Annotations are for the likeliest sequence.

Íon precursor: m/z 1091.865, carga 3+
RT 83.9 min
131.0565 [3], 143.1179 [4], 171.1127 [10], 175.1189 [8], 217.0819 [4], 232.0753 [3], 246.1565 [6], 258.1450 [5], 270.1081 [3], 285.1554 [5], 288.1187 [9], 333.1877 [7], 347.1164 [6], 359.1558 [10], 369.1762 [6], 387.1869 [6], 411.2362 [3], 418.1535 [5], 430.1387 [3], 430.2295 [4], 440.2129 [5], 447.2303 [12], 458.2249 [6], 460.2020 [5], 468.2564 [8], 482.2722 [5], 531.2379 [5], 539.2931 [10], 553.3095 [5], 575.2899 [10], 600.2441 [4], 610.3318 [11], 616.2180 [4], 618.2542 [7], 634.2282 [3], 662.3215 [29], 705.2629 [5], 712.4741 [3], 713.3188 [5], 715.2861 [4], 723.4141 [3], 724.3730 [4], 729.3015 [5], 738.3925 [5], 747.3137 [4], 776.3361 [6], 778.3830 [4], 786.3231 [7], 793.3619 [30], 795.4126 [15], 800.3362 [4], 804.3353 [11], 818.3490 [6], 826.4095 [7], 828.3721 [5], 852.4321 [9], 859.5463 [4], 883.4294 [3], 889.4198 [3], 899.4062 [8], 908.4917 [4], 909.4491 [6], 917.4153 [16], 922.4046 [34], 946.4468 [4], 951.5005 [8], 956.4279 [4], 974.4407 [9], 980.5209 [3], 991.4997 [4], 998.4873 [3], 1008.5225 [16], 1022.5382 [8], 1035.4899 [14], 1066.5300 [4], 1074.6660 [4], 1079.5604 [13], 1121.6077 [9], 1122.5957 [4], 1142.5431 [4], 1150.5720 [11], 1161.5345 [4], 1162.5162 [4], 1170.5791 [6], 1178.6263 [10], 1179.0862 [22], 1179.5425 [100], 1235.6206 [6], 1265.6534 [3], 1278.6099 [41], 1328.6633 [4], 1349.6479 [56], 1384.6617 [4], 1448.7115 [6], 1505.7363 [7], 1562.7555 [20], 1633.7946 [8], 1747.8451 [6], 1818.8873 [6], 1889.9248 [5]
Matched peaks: {"143.12": "a2", "171.11": "b2", "175.12": "y1", "217.08": "int(SE)", "232.08": "int(AC[+57.0215])", "246.16": "y2", "258.15": "b3", "270.11": "int(ASE-H2O)", "285.16": "int(AGGV)", "288.12": "int(ASE)", "333.19": "y3", "347.12": "int(C[+57.0215]W)", "359.16": "int(ASEA)", "369.18": "b4-H2O", "387.19": "b4", "411.24": "int(PAK[+114.0429])", "418.15": "int(AC[+57.0215]W)", "430.23": "a5", "440.21": "b5-H2O", "447.23": "y4", "458.22": "b5", "460.20": "int(C[+57.0215]WL)", "468.26": "int(GPAK[+114.0429])", "482.27": "int(PAK[+114.0429]A)", "531.24": "int(AC[+57.0215]WL)", "553.31": "int(PAK[+114.0429]AA)", "575.29": "y5", "600.24": "b6-H2O", "618.25": "b6", "662.32": "y6", "776.34": "y7-NH3", "786.32": "b7-H2O", "793.36": "y7", "804.34": "b7", "889.42": "a8", "899.41": "b8-H2O", "917.42": "b8", "922.40": "y8", "946.45": "a9", "956.43": "b9-H2O", "974.44": "b9", "998.49": "b20²⁺", "1035.49": "y9", "1066.53": "y21²⁺", "1150.57": "y23²⁺", "1161.53": "y11-H2O", "1162.52": "y11-NH3", "1170.58": "y24-NH3²⁺", "1179.09": "y24²⁺", "1179.54": "y11", "1235.62": "y25²⁺", "1278.61": "y12", "1328.66": "y26²⁺", "1349.65": "y13", "1384.66": "b12", "1448.71": "y14", "1505.74": "y15", "1562.76": "y16", "1633.79": "y17", "1747.85": "y18", "1818.89": "y19", "1889.92": "y20"}
ID: VASEAC[+57.0215]WLGPAK[+114.0429]AANAGGVAVSGLEMSQNSAR [very high, 99%]
Modified residues: carbamidomethylation on C6 and a diglycine remnant of ubiquitin on K12; Molecular formula: C136H221N43O47S2; Share of listed intensity explained: 75%; Bond coverage: 28 of 31; Protein match: Glutamate dehydrogenase (gdhA, C6EVR5); Location: 360-391; Species: Phaffia rhodozyma; Residues the ladder does not order: V1-A2, P10-A11, S22-G23

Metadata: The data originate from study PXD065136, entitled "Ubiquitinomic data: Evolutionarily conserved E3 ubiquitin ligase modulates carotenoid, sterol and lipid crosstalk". Species sampled: Phaffia rhodozyma. Sample details: strain: CBS 6938; genotype: wild type; material: cells; time: 12 h culture; extract: K-ε-GG ubiquitin remnant peptide enrichment. Protein digestion was performed with trypsin. MS2 spectra: HCD, acquired on Q Exactive HF-X.